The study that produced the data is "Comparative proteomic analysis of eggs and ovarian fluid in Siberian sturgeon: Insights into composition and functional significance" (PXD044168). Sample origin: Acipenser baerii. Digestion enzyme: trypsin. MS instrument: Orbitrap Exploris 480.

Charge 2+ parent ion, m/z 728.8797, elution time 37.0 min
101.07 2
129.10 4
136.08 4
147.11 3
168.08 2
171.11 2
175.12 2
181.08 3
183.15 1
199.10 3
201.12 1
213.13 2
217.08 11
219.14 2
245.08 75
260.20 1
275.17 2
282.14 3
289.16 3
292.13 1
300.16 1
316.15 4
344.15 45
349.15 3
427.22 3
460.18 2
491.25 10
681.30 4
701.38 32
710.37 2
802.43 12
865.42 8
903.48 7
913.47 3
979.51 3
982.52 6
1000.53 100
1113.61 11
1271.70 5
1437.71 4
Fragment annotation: y1 +K at 147.11, y2 +Q at 275.17, y4 +SE at 491.25, y6 +PI at 701.38, y7 +T at 802.43, y8 +T at 903.48, y9 +P at 1000.53, y10 +L at 1113.61, b2 +DE at 245.08, b3 +V at 344.15, y1-18 at 129.10, y9-18 at 982.52, a2 at 217.08, a3 at 316.15, IS internal at 201.12, PTT-18 internal at 282.14, PTT internal at 300.16, PISE internal at 427.22, immonium Q at 101.07
Suggested sequence: DEVLPTTPISEQK (prob. 0.99)
Modified residues: none; Elemental formula: C63H105N15O24; Theoretical neutral mass: 1455.7457 Da; Cleavages seen: 9 of 12; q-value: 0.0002; Observed mass: 1455.745 Da; Order not fixed by the main ion series: D1-E2, P8-I9, S10-E11